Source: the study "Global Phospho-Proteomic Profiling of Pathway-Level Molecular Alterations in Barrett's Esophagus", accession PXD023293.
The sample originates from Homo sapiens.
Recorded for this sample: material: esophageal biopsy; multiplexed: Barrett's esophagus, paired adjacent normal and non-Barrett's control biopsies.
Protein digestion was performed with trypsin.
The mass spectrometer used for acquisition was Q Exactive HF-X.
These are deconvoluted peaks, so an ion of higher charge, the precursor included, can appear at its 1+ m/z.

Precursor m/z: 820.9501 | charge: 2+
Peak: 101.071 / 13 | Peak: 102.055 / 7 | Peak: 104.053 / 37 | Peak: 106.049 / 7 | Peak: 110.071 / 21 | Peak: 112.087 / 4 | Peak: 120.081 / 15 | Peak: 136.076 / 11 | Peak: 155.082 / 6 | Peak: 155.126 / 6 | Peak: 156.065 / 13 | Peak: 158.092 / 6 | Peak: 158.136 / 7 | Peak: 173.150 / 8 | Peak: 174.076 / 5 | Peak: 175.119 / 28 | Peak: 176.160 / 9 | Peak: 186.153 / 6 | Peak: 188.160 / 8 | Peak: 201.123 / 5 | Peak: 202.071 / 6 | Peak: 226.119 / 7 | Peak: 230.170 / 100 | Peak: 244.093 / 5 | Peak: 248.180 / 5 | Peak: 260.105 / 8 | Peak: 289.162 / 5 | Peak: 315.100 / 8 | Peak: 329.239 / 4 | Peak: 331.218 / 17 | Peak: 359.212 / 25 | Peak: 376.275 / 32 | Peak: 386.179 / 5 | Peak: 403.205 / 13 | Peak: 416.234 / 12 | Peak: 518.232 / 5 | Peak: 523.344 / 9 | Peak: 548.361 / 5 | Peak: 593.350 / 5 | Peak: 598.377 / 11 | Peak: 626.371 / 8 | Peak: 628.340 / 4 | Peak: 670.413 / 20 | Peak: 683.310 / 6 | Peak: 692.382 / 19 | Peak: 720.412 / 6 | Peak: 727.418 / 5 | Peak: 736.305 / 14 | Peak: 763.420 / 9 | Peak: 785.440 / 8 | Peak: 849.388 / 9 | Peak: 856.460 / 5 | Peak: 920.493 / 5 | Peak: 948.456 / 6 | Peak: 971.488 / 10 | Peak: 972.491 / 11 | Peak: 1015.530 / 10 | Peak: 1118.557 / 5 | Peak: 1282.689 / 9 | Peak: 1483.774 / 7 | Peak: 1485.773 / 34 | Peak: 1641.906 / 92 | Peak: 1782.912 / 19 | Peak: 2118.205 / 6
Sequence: [+229.1629]-EGPITEDFFK[+229.1629]
Probability: 99%
Chemical formula: C71[13C]8H119N13[15N]2O22; Monoisotopic mass: 1639.8863 Da; Precursor mass error: -0.4 ppm; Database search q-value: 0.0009; Protein's organism: Homo sapiens
Peak labels: 376.275 is y1 | 523.344 is y2 | 670.413 is y3 | 785.440 is y4 | 1015.530 is y6 | 1282.689 is y9 | 359.212 is b1 | 416.234 is b2 | 626.371 is b4 | 727.418 is b5 | 856.460 is b6 | 971.488 is b7 | 1118.557 is b8 | 331.218 is a1 | 598.377 is a4 | 102.055 is imm(E) | 120.081 is imm(F) | 230.170 is intact tag | 972.491 is b7+i